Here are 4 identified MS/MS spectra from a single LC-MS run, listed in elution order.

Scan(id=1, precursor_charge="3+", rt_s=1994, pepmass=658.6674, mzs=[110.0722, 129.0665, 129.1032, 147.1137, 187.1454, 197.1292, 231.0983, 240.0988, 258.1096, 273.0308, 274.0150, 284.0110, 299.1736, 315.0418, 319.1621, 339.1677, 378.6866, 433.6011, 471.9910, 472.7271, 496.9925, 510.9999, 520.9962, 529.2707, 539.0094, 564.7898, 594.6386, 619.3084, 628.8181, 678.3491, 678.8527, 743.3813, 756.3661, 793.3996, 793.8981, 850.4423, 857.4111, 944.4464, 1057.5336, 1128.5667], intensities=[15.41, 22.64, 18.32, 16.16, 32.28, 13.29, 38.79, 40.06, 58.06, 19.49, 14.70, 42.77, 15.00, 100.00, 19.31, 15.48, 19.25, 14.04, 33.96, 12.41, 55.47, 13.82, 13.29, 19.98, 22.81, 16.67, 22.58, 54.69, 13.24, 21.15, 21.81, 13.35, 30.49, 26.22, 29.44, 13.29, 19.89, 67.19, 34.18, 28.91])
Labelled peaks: 110.0722 (Imm-H); 129.1032 (y1-H2O); 147.1137 (y1); 231.0983 (internal-TE); 258.1096 (b3-H2O); 299.1736 (internal-VQA); 319.1621 (y3); 378.6866 (y8²⁺); 472.7271 (y10²⁺); 529.2707 (y11²⁺); 564.7898 (y12²⁺); 619.3084 (y7); 628.8181 (y13²⁺); 678.3491 (b13²⁺); 678.8527 (b13²⁺+i); 756.3661 (y8); 793.3996 (y16²⁺); 793.8981 (y16²⁺+i); 857.4111 (y9); 944.4464 (y10); 1057.5336 (y11); 1128.5667 (y12)
Possible peptides:
1. SSTLTEVQAISTHGGSVGDK, 0.99
Protein's organism: Homo sapiens; Observed mass: 1972.980 Da

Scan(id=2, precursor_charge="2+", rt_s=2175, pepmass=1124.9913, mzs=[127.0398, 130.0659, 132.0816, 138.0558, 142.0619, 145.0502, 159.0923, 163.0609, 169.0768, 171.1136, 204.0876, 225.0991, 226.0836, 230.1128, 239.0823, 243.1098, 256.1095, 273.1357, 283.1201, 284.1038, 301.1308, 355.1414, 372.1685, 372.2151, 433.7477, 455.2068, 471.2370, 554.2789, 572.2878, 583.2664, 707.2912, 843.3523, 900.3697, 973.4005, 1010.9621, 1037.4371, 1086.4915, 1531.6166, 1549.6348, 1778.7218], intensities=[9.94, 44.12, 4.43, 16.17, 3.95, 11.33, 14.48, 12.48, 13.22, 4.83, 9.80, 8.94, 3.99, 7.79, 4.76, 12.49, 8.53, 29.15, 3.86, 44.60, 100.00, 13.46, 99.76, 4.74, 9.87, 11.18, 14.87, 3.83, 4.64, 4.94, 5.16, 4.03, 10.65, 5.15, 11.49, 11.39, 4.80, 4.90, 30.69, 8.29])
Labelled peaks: 159.0923 (Imm-W); 171.1136 (internal-AV); 230.1128 (internal-TQ); 273.1357 (a2); 283.1201 (b2-H2O); 284.1038 (b2-NH3); 301.1308 (b2); 355.1414 (b3-NH3); 372.1685 (b3); 471.2370 (b4); 554.2789 (b5-H2O); 572.2878 (b5); 707.2912 (internal-PDNWHG); 843.3523 (y8); 900.3697 (y9); 1037.4371 (y10); 1531.6166 (y14-H2O); 1549.6348 (y14)
Possible peptides:
1. NWAVTQPDNWHGHELGGSED, 0.90
Protein's organism: Homo sapiens; Observed mass: 2247.968 Da

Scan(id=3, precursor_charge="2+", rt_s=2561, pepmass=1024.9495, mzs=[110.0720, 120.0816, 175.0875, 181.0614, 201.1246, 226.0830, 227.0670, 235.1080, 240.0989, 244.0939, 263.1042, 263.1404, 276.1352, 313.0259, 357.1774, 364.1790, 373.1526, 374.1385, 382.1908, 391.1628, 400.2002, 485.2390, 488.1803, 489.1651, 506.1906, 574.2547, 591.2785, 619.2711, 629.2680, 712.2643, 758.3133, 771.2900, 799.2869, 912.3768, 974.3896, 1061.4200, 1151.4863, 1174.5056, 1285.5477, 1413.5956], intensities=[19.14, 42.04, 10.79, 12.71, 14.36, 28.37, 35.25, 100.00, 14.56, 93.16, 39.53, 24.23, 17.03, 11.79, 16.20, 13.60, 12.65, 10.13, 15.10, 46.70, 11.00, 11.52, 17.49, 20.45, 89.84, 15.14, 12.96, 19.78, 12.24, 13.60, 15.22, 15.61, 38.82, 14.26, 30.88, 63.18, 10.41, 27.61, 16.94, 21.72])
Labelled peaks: 110.0720 (Imm-H); 120.0816 (Imm-F); 201.1246 (internal-LS); 235.1080 (a2); 244.0939 (internal-QD); 263.1042 (b2); 263.1404 (y2); 276.1352 (internal-FQ); 357.1774 (internal-QDI); 373.1526 (b3-H2O); 374.1385 (b3-NH3); 382.1908 (y3-H2O); 391.1628 (b3); 400.2002 (y3); 485.2390 (internal-QDIQ); 488.1803 (b4-H2O); 489.1651 (b4-NH3); 506.1906 (b4); 591.2785 (a5); 619.2711 (b5); 629.2680 (y5); 758.3133 (y6); 974.3896 (y8); 1061.4200 (y9); 1174.5056 (y10); 1285.5477 (y11-NH3); 1413.5956 (y12-NH3)
Possible peptides:
1. DFQDIQQLSSEENDHPF, 0.99
Protein's organism: Homo sapiens; Observed mass: 2047.884 Da

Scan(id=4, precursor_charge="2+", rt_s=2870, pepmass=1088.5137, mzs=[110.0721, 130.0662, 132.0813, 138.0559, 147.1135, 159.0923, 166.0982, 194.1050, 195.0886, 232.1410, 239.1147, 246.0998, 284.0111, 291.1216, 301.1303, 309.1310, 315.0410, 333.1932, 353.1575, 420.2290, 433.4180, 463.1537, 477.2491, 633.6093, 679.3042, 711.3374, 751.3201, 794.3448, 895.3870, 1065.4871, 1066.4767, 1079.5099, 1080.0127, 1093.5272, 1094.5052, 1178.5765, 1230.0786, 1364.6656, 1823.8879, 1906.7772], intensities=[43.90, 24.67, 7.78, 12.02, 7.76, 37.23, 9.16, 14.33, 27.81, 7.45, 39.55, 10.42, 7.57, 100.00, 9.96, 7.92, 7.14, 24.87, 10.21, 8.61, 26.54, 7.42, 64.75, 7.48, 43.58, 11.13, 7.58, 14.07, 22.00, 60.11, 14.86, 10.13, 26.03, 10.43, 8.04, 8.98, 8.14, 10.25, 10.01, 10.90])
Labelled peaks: 110.0721 (Imm-H); 147.1135 (y1); 159.0923 (Imm-W); 239.1147 (b2); 333.1932 (y2); 353.1575 (b3); 420.2290 (y3); 477.2491 (y4); 679.3042 (y6); 711.3374 (b6); 794.3448 (y7); 895.3870 (y8); 1065.4871 (y10); 1079.5099 (p-H2O²⁺); 1080.0127 (p-NH3²⁺); 1093.5272 (b9-H2O); 1094.5052 (b9-NH3); 1178.5765 (y11); 1364.6656 (y12); 1823.8879 (y16)
Possible peptides:
1. HTNPFNTWIGLTDSDGSWK, 0.99
Protein's organism: Homo sapiens; Observed mass: 2175.013 Da

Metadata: The biological material was derived from Homo sapiens. Fragment ions were generated by HCD.